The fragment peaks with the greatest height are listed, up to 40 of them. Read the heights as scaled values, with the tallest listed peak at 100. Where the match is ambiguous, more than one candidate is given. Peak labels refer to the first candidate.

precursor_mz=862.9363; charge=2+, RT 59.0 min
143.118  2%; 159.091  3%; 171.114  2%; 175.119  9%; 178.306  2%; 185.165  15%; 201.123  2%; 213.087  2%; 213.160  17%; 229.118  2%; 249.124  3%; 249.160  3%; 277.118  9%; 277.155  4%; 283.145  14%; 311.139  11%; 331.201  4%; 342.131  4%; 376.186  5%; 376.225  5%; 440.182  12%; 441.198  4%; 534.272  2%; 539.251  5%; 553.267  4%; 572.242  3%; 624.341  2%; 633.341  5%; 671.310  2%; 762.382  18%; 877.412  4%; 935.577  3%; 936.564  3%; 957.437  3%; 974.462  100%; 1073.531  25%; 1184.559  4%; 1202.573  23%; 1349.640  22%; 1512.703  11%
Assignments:
mz,ion
175.119,y1
534.272,y4
633.341,y5
762.382,y6
877.412,y7
974.462,y8
1073.531,y9
1202.573,y10
1349.640,y11
1512.703,y12
213.160,b2
376.225,b3
957.437,y8-NH3
1184.559,y10-H2O
185.165,a2
201.123,internal EV-CO
213.087,internal PD
229.118,internal EV
249.124,internal FE-CO
249.160,internal LY-CO
277.118,internal FE
277.155,internal LY
283.145,internal YF-CO
311.139,internal YF
342.131,internal PDE
376.186,internal FEV
440.182,internal YFE
441.198,internal EVPD
539.251,internal YFEV
553.267,internal LYFE
572.242,internal PDEVM
671.310,internal PDEVMV
Likeliest peptide: VLYFEVPDEVMVER
P(correct): 0.99
Precursor error: +5.2 ppm
Share of listed intensity explained: 94%
Bonds covered: 10 of 13
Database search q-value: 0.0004

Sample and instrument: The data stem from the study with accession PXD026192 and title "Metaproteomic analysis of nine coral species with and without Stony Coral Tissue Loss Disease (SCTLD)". Sample details: organism: Pseudodiploria strigosa; material: coral nubbin (tissue with skeleton). Enzyme: trypsin. Data were collected on Orbitrap Fusion Lumos.